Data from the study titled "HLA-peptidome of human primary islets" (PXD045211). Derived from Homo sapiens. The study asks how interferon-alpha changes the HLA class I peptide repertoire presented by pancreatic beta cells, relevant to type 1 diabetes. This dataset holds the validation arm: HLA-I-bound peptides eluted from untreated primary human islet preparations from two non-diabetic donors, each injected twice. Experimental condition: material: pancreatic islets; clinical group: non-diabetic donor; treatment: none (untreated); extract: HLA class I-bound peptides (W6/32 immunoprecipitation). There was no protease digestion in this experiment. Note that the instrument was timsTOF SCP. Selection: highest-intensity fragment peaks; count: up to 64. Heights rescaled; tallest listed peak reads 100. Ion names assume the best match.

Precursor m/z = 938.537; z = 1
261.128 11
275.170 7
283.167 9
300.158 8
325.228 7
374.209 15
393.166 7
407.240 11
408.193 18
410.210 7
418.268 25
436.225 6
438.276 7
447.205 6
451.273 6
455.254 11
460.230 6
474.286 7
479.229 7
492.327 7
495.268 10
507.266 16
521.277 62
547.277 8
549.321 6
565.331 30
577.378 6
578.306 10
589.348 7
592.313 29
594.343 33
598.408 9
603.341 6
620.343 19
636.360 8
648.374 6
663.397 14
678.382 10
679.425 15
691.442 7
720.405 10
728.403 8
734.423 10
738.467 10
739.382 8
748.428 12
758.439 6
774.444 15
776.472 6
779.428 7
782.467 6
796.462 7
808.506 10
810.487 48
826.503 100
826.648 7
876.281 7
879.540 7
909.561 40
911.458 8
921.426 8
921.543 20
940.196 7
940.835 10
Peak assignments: y4 418.27, y5 +F 565.33, y6 +Y 728.40, b3 +LPY 374.21, b4 +F 521.28, b5 +V 620.34, internal PYF 408.19, internal YFV 410.21, internal PYFV 507.27, internal PYFVA 578.31
Rank 1: LPYFVATK (0.99)
Chemical formula: C47H71N9O11
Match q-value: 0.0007
Protein's organism: Homo sapiens
Neutral mass: 937.530 Da